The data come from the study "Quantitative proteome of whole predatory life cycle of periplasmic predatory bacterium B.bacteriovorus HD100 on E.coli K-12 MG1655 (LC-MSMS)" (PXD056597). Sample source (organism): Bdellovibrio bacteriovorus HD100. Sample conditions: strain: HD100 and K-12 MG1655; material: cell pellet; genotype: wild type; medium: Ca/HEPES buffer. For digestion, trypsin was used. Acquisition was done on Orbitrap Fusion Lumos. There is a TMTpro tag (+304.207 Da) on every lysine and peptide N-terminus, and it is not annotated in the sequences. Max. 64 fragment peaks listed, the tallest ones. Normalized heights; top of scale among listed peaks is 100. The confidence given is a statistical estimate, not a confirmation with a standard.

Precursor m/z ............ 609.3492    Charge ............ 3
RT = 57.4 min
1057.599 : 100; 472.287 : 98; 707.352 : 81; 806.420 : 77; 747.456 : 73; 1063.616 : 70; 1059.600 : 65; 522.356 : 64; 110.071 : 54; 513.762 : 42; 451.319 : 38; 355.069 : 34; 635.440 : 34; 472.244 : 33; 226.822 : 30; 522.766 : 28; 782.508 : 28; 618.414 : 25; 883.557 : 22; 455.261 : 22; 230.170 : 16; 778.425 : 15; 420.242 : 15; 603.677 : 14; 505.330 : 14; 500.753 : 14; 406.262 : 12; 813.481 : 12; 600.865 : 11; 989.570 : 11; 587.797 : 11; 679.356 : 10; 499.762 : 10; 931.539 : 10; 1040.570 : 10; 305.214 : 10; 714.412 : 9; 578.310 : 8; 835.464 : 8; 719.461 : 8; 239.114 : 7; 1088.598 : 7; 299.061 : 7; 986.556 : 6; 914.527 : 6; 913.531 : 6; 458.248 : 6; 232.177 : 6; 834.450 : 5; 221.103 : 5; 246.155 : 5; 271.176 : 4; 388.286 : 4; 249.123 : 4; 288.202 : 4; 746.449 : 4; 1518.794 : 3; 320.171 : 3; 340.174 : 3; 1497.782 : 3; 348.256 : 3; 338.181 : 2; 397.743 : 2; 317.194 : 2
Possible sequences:
- DTGEVHTFIAK (99%)
Modifications: only the fixed ones
Formula: C70[13C]14H134N16[15N]4O24
Calculated mass: 1825.0231 Da
Explained intensity: 47%
Backbone bonds with an ion: 9 of 10
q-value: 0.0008
Protein match: L-aspartate oxidase (nadB, Q6MIM7)
Location: 188-198
Protein's organism: Bdellovibrio bacteriovorus
Neutral mass: 1825.026 Da
Residues whose order the peaks leave open: T2-G3
Ion assignments: {"451.319": "y1 +K", "522.356": "y2 +A", "635.440": "y3 +I", "782.508": "y4 +F", "883.557": "y5 +T", "420.242": "b1 +D", "578.310": "b3 +TG", "707.352": "b4 +E", "806.420": "b5 +V", "472.244": "b6 2+ +H", "522.766": "b7 2+ +T", "505.330": "y2-NH3", "618.414": "y3-NH3", "513.762": "b7-H2O 2+", "679.356": "b10-H2O 2+", "778.425": "a5", "603.677": "precursor-NH3 3+", "221.103": "int. HT-H2O", "239.114": "int. HT", "249.123": "int. TF", "320.171": "int. VHT-H2O", "338.181": "int. VHT", "110.071": "imm H", "305.214": "whole tag"}